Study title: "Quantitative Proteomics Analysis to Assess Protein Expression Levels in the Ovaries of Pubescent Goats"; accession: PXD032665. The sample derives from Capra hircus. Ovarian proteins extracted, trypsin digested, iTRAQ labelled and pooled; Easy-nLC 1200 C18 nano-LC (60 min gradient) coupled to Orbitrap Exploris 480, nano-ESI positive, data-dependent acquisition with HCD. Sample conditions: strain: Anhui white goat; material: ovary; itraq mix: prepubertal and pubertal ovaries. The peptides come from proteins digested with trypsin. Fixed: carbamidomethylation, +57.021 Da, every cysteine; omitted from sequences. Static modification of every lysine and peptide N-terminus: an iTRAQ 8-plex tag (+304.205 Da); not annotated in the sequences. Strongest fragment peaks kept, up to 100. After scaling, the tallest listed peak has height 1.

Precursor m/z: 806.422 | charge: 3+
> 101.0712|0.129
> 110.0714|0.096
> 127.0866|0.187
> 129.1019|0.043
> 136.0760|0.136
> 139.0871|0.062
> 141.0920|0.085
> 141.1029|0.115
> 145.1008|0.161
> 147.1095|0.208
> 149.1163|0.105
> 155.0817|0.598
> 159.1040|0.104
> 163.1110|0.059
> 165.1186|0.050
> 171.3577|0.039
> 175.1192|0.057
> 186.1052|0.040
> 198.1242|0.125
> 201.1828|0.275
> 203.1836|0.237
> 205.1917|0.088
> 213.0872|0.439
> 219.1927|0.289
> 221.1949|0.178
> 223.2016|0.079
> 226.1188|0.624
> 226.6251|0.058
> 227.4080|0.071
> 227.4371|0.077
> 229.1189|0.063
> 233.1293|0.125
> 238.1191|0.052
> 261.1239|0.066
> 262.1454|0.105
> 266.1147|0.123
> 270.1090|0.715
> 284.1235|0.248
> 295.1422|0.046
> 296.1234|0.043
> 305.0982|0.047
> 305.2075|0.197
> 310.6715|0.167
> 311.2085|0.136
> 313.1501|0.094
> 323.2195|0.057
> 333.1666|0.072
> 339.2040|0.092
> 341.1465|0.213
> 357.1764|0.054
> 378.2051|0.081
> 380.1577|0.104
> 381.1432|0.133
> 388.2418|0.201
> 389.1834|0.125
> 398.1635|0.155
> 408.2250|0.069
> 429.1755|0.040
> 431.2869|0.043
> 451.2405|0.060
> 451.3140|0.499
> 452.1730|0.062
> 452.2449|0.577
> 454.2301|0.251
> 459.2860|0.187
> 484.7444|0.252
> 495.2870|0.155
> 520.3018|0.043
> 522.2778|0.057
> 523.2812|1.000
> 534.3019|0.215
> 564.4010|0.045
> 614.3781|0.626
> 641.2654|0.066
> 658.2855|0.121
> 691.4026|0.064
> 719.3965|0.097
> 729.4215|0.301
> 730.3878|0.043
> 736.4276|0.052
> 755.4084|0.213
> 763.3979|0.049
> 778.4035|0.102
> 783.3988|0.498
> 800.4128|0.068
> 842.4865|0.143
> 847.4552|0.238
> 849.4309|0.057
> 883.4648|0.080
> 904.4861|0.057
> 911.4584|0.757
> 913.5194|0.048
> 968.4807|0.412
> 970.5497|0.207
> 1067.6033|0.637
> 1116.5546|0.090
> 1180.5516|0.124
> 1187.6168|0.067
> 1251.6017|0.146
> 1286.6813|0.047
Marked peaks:
- imm Q, 101.07
- imm Y, 136.08
- int PGA, 226.12
- int GPD, 270.11
- int PDA, 284.12
- int GPDA, 341.15
- int GALD, 357.18
- int QGPD, 398.16
- y1, 451.31
- b1, 452.24
- int PGALD, 454.23
- b2-CH4SO, 459.29
- a2, 495.29
- b2, 523.28
- y7^2, 534.30
- y2, 614.38
- b4-CH4SO, 719.40
- y3, 729.42
- b4, 783.40
- p-H2O^3, 800.41
- y4, 842.49
- b5-CH4SO, 847.46
- a5, 883.46
- b5, 911.46
- y5, 913.52
- b6, 968.48
- y6, 970.55
- y7, 1067.60
- b8-CH4SO, 1116.55
- b8, 1180.55
- b9, 1251.60
Best candidate: M(+15.99)APYQGPDAVPGALDYK
Match confidence: 0.99
Chemical formula: C95[13C]14H169N25[15N]2O32S | Calculated mass: 2416.2558 Da | Matched intensity: 56% | Observed mass: 2416.244 Da